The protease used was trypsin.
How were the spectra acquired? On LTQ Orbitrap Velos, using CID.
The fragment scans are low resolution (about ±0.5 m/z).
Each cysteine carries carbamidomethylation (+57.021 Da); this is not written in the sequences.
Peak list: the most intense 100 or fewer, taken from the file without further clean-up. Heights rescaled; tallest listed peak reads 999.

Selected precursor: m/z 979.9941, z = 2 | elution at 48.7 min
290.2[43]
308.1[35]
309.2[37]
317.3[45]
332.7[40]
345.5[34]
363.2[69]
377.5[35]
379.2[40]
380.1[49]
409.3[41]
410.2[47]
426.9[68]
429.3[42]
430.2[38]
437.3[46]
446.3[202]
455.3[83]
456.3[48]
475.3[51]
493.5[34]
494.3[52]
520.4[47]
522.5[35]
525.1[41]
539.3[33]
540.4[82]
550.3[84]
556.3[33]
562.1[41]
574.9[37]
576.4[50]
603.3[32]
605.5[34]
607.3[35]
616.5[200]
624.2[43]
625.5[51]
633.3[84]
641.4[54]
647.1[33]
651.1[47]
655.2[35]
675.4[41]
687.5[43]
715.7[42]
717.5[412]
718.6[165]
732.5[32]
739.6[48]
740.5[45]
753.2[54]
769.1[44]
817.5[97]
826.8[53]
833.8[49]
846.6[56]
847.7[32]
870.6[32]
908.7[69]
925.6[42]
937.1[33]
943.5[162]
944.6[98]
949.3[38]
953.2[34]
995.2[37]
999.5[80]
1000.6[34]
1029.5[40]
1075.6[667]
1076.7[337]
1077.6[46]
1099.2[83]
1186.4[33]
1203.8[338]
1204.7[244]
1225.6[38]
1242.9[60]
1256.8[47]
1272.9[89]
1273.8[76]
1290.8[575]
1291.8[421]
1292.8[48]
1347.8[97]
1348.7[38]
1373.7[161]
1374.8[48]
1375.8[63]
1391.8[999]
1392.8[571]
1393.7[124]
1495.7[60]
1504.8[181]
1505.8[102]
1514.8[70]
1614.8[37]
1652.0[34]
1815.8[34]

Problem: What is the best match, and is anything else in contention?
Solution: GSYFITSKDNETGITGIR [secure]

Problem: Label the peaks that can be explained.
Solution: [(446.3, "y(4)"), (616.5, "y(6)"), (717.5, "y(7)"), (846.6, "y(8)"), (1075.6, "y(10)"), (1203.8, "y(11)"), (1290.8, "y(12)"), (1391.8, "y(13)"), (1504.8, "y(14)"), (1652.0, "y(15)"), (308.1, "b(3)"), (455.3, "b(4)"), (999.5, "b(9)"), (1614.8, "b(15)"), (429.3, "y(4)-NH3"), (943.5, "y(9)-NH3"), (1373.7, "y(13)-H2O"), (817.5, "y(15)-H2O^2+"), (290.2, "b(3)-H2O"), (437.3, "b(4)-H2O"), (550.3, "b(5)-H2O"), (1225.6, "b(11)-NH3"), (540.4, "a(5)"), (641.4, "a(6)"), (718.6, "y(7) isotope"), (847.7, "y(8) isotope"), (944.6, "y(9)-NH3 isotope"), (1000.6, "b(9) isotope"), (1076.7, "y(10) isotope"), (1204.7, "y(11) isotope"), (1291.8, "y(12) isotope"), (1392.8, "y(13) isotope"), (1505.8, "y(14) isotope")]

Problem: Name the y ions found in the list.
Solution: y4, y6, y7, y8, y10, y11, y12, y13, y14 and y15.

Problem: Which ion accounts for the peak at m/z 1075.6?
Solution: You are looking at y(10) at m/z 1075.6, which corresponds to the last 10 residues (DNETGITGIR), charge 1+.

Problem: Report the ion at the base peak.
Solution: You are looking at y(13) at m/z 1391.8, which corresponds to the last 13 residues (TSKDNETGITGIR), charge 1+.

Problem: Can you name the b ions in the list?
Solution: b3, b4, b9 and b15.